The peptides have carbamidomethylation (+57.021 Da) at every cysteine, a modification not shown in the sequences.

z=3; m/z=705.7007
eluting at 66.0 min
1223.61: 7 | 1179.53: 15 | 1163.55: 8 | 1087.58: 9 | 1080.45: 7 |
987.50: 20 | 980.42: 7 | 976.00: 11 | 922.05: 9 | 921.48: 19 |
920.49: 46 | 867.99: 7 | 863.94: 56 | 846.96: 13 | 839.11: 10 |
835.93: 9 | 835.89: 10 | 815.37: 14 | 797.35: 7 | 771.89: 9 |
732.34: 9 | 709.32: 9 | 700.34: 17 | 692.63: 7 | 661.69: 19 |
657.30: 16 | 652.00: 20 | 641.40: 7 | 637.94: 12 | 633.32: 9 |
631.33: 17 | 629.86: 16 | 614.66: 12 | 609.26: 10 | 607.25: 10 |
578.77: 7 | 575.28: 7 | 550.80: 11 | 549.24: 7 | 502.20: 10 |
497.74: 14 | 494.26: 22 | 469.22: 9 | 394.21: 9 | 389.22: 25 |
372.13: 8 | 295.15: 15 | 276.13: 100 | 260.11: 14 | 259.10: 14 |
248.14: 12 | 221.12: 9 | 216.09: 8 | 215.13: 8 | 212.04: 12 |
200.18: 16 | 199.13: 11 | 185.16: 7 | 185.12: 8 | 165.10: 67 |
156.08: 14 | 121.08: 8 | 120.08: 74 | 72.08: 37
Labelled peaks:
72.08 → immonium V
120.08 → immonium F
248.14 → a2
259.10 → b2-NH3
276.13 → b2
389.22 → b3
494.26 → y8^2
575.28 → b5
633.32 → y5
846.96 → b15-H2O^2
863.94 → y15^2
920.49 → y16^2
976.00 → y17-NH3^2
987.50 → y8
Possible identities: {"FQIGEVFAHVPKEEVETR": "90%"}
PTMs: none | Calculated mass: 2114.0797 Da | Error: +0.3 ppm | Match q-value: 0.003 | Observed mass: 2114.080 Da | Residues the ladder does not order: F1-Q2, G4-E5, V6-V10, P11-E13, E14-R18

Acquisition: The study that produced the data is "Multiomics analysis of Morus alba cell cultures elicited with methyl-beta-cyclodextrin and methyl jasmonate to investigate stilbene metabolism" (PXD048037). The sample derives from Morus alba. Experimental condition: material: suspension culture cells; extract: total protein, phenol extraction, tryptic digest. Protein cleavage by trypsin. The peptide ions were fragmented by CID; the mass spectrometer was 6550 iFunnel Q-TOF LC/MS.